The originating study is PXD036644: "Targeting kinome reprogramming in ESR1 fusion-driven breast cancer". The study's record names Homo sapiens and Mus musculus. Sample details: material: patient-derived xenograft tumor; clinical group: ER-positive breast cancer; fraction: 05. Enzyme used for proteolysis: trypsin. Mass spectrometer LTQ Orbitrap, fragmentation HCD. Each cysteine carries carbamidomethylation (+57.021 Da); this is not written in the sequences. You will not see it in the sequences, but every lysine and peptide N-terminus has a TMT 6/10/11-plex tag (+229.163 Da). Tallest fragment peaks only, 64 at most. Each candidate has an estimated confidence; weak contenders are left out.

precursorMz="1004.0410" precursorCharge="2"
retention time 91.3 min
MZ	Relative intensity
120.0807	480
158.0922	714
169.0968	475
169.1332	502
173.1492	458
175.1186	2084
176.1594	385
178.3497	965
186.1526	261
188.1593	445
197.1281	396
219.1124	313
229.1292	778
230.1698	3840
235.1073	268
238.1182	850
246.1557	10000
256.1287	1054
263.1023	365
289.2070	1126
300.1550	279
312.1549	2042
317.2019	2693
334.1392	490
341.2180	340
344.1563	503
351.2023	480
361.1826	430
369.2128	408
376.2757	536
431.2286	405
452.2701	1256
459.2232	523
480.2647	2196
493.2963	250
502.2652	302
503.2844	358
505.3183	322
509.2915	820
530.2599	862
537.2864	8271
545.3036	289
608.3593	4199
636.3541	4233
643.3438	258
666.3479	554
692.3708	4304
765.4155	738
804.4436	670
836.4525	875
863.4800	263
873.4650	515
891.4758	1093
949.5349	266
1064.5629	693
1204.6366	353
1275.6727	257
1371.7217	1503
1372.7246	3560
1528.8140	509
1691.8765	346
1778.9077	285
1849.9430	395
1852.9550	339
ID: SYGVPASLPVDFAIDAR
Confidence: 99%
Theoretical neutral mass: 2006.0676 Da
Explained intensity: 81%
Protein: Filamin-B (FLNB, O75369)
Protein positions: 1529-1545
Neutral mass: 2006.067 Da
Stretches of unproven order: P5-A6, P9-D11, A13-I14
What each peak is: y1+ = 175.1186 | y2+ = 246.1557 | y3+ = 361.1826 | y5+ = 545.3036 | y6+ = 692.3708 | y9++ = 502.2652 | y13+ = 1371.7217 | b1+ = 317.2019 | b2+ = 480.2647 | b3+ = 537.2864 | b4+ = 636.3541 | b6+ = 804.4436 | b7+ = 891.4758 | y1-NH3+ = 158.0922 | y2-NH3+ = 229.1292 | y3-NH3+ = 344.1563 | b7-H2O+ = 873.4650 | a1+ = 289.2070 | a2+ = 452.2701 | a3+ = 509.2915 | a4+ = 608.3593 | a7+ = 863.4800 | internal PA = 169.0968 | internal VP-CO = 169.1332 | internal VP = 197.1281 | internal FA = 219.1124 | internal DF-CO = 235.1073 | internal PAS-H2O = 238.1182 | internal PAS = 256.1287 | internal DF = 263.1023 | internal AID = 300.1550 | internal PVD = 312.1549 | internal DFA = 334.1392 | internal PASL = 369.2128 | internal PVDF = 459.2232 | internal PVDFA = 530.2599 | internal PVDFAI = 643.3438 | Imm-F = 120.0807 | tag ion = 230.1698